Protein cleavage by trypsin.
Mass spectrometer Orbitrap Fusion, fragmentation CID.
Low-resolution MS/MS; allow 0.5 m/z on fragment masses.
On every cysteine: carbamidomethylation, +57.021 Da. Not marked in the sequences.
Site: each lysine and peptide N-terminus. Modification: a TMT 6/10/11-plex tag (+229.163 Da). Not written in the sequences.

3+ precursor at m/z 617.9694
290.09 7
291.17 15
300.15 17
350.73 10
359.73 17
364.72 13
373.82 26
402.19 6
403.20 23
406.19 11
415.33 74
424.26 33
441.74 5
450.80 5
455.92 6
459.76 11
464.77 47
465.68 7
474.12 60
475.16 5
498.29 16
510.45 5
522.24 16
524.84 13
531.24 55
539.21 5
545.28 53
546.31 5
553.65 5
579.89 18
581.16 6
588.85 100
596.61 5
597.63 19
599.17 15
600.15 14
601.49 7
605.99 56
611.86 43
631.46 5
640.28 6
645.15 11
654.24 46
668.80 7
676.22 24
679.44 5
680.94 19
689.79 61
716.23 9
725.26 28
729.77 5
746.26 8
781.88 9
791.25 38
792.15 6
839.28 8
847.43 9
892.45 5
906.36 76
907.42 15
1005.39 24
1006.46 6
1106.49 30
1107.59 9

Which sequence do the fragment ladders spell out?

With a charge of 3+, the precursor at m/z 617.9694 amounts to 1850.886 Da as a neutral molecule.

y ions in order from the C-terminus, measured from water plus a proton (19.018):
y2 290.09: +271.07 = a gap that fits D + R (order open)
y3 403.20: +113.11 = L/I
y4 474.12: +70.92 = A
y5 545.28: +71.16 = A
y6 676.22: +130.94 = M
y7 791.25: +115.03 = D
y8 906.36: +115.11 = D
y9 1005.39: +99.03 = V
y10 1106.49: +101.10 = T
MH+ exceeds the last y ion by 745.40, corresponding to residues not identified by this step

The b ions, taken from the N-terminus, build up from a proton (1.007):
b2 498.29: +497.28 = a gap that fits H + M, after taking off the terminal +229.16 (order open)
b3 599.17: +100.88 = T
b5 847.43: +248.26 = a gap that fits F + T, or M(+15.99) + T (order open)

b 599.17 plus y 1106.49 differs from the neutral mass plus two protons by 147.24 = F

That gives [497.28]TFTVDDMAAL[271.07]; these steps do not settle the rest. Mass does not tell L from I, so L stands for either.

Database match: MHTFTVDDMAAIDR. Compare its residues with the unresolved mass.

497.28 Da is (+229.16)-MH, whose residues add up to 497.262.
271.07 Da is DR, whose residues add up to 271.128.
Total: 1850.886 Da calculated, 1850.886 Da from the precursor.

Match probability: 99%
Labelled peaks:
290.09 → y2
403.20 → y3
474.12 → y4
545.28 → y5
676.22 → y6
791.25 → y7
906.36 → y8
1005.39 → y9
1106.49 → y10
553.65 → y10^2
498.29 → b2
599.17 → b3
300.15 → b3^2
373.82 → b4^2
847.43 → b5
424.26 → b5^2
531.24 → b7^2
588.85 → b8^2
654.24 → b9^2
689.79 → b10^2
725.26 → b11^2
781.88 → b12^2
839.28 → b13^2
668.80 → y12-H2O^2
581.16 → b3-H2O
522.24 → b7-H2O^2
579.89 → b8-H2O^2
645.15 → b9-H2O^2
680.94 → b10-H2O^2
611.86 → precursor-H2O^3
475.16 → y4 isotope
546.31 → y5 isotope
792.15 → y7 isotope
907.42 → y8 isotope
1006.46 → y9 isotope
1107.59 → y10 isotope